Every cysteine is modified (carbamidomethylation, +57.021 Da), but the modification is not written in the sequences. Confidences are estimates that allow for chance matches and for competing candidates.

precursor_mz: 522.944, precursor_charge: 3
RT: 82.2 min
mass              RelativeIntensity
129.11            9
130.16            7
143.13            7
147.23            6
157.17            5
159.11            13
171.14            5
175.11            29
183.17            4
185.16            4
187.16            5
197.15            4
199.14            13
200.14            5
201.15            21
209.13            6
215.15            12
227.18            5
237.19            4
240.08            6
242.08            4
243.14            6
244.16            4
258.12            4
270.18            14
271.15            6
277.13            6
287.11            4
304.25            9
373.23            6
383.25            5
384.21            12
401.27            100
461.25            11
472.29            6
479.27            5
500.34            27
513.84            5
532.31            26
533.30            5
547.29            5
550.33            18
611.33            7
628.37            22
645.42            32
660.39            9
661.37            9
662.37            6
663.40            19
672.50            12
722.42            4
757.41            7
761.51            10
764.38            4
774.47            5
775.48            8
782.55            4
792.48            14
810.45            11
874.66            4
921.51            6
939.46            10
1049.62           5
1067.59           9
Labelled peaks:
175.11: y1
304.25: y2
401.27: y3
201.15: y3^2+
500.34: y4
628.37: y5
757.41: y6
243.14: b2
479.27: b4
550.33: b5
663.40: b6
810.45: b7
939.46: b8
1067.59: b9
157.17: y1-H2O
383.25: y3-H2O
384.21: y3-NH3
611.33: y5-NH3
532.31: b5-H2O
645.42: b6-H2O
792.48: b7-H2O
921.51: b8-H2O
215.15: a2
461.25: b4-H2O or b8-H2O^2+
533.30: b5-H2O iso1
Assignment: ELVHALFEQVPER
Confidence: very strong
PTMs: none; Formula: C71H111N19O21; Monoisotopic mass: 1565.8202 Da; Explained intensity: 64%; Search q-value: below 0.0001; Source protein: Large ribosomal subunit protein bL17c (AB1Y20_016453, A0AB34IF81); Taxon: Prymnesium parvum; Neutral mass: 1565.810 Da; Residues the ladder does not order: E1-L2, V3-H4

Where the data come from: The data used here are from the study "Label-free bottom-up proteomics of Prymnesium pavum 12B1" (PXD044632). Organism of origin: Prymnesium parvum. Sample details: strain: 12B1; material: lyophilized cell pellet; extract: tryptic peptides (urea/SDS lysate). The peptides result from digestion with trypsin. Recorded with HCD fragmentation (instrument: Orbitrap Fusion). MS2 resolution: low (0.5 m/z tolerance).